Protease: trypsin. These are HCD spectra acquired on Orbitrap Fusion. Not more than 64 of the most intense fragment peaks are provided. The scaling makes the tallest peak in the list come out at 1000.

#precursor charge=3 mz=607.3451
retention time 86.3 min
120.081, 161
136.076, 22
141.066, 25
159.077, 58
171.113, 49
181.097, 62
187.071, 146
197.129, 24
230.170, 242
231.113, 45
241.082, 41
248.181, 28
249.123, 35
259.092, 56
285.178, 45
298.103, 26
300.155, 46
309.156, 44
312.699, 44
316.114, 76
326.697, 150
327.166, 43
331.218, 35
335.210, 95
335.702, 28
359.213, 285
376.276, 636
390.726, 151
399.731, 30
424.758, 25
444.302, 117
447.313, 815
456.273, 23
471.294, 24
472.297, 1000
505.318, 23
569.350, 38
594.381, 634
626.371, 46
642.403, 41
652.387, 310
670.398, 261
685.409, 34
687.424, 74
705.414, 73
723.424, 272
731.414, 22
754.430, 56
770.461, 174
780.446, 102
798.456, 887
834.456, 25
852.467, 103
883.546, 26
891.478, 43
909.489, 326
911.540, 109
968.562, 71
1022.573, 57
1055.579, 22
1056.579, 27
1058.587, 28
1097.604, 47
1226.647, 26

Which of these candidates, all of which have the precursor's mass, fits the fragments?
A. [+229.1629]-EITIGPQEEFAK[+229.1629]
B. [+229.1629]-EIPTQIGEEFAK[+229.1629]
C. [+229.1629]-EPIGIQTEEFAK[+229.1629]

The peptide is [+229.1629]-EIPTQIGEEFAK[+229.1629] (B). The counts of b and y ions that match are 11 for A, 17 for B and 13 for C.

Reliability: high, 99%
Interpreted peaks:
| m/z | ion |
|---|---|
| 376.276 | y1+ |
| 447.313 | y2+ |
| 594.381 | y3+ |
| 723.424 | y4+ |
| 852.467 | y5+ |
| 909.489 | y6+ |
| 1022.573 | y7+ |
| 731.414 | y11++ |
| 359.213 | b1+ |
| 472.297 | b2+ |
| 569.350 | b3+ |
| 670.398 | b4+ |
| 798.456 | b5+ |
| 911.540 | b6+ |
| 968.562 | b7+ |
| 1097.604 | b8+ |
| 1226.647 | b9+ |
| 705.414 | y4-H2O+ |
| 834.456 | y5-H2O+ |
| 891.478 | y6-H2O+ |
| 652.387 | b4-H2O+ |
| 780.446 | b5-H2O+ |
| 331.218 | a1+ |
| 444.302 | a2+ |
| 642.403 | a4+ |
| 770.461 | a5+ |
| 883.546 | a6+ |
| 159.077 | internal GE-CO |
| 171.113 | internal IG |
| 187.071 | internal GE |
| 241.082 | internal EE-H2O |
| 259.092 | internal EE |
| 298.103 | internal GEE-H2O |
| 300.155 | internal IGE |
| 309.156 | internal PTQ-H2O |
| 316.114 | internal GEE |
| 327.166 | internal PTQ |
| 120.081 | imm(F) |
| 230.170 | tag ion |